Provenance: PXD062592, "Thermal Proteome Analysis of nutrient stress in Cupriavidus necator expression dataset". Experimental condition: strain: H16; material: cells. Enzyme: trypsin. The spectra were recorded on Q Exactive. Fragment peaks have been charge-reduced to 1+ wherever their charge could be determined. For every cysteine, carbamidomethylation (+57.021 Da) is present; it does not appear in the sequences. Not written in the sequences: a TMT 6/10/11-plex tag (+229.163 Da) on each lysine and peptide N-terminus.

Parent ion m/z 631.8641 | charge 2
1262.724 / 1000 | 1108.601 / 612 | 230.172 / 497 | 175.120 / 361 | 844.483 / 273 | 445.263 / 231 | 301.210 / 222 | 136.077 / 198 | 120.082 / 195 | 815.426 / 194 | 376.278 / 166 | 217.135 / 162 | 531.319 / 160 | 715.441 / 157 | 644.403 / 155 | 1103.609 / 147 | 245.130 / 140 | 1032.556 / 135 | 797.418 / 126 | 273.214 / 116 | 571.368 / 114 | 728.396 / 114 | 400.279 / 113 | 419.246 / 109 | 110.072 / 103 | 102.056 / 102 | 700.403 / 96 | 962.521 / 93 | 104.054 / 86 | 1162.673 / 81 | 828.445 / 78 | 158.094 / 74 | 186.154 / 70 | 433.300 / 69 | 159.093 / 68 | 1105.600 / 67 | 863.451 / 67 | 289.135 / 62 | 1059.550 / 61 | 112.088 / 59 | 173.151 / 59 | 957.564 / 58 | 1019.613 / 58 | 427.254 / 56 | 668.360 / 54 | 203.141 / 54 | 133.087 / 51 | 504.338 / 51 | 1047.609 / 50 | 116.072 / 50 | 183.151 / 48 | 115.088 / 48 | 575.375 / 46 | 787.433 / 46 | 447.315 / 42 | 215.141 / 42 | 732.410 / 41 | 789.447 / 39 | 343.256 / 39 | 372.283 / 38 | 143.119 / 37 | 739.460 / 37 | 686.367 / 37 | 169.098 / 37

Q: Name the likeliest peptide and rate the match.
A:
  AVMLAELMR (confidence 99%)

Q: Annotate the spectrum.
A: 102.056 (Imm-E), 104.054 (Imm-M), 112.088 (Imm-R-NH3), 158.094 (y1-NH3), 175.120 (y1), 230.172 (intact tag), 273.214 (a1), 289.135 (y2-NH3), 301.210 (b1), 372.283 (a2), 400.279 (b2), 419.246 (y3), 427.254 (internal LAEL), 531.319 (b3), 644.403 (b4), 715.441 (b5), 732.410 (y6), 844.483 (b6), 863.451 (y7), 957.564 (b7), 962.521 (y8), 1262.724 (precursor)